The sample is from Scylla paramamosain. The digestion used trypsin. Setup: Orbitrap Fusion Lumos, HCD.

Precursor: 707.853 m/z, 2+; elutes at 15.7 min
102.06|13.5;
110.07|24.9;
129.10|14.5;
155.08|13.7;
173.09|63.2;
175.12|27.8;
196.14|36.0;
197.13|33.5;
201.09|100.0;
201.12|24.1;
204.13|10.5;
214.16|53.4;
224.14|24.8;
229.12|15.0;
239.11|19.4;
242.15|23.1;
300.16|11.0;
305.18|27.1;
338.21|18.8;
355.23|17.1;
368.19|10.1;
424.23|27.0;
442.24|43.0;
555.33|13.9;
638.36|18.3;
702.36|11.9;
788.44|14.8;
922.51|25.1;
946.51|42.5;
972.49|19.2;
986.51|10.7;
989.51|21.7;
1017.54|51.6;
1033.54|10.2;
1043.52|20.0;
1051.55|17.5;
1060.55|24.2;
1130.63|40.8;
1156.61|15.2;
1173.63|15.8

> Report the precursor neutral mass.
Applying (m/z − 1.00728) × 2 yields 1413.691 Da.

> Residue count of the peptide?
13 amino acid residues.

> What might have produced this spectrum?
AEVEGNIM[+15.9949]IHTGK
Probability correct: 0.99

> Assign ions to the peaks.
- immonium E, 102.06
- immonium H, 110.07
- y(1)-H2O, 129.10
- a(2), 173.09
- b(2), 201.09
- y(2), 204.13
- b(3), 300.16
- y(3), 305.18
- y(4)-H2O, 424.23
- y(4), 442.24
- y(5), 555.33
- y(6)-CH4SO, 638.36
- y(6), 702.36
- y(9)-CH4SO, 922.51
- y(9), 986.51
- y(10)-CH4SO, 1051.55

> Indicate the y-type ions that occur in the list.
y2, y3, y4, y5, y6 and y9.

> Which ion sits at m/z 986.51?
It is y(9) at m/z 986.51: the last 9 residues (GNIMIHTGK), charge 1+.

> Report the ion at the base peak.
The m/z 201.09 peak is b(2), meaning the first 2 residues (AE), charge 1+.

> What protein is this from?
Clotting protein (A0A3G1VUM8), residues 291 to 303; it is shared, with other genes numbering 1.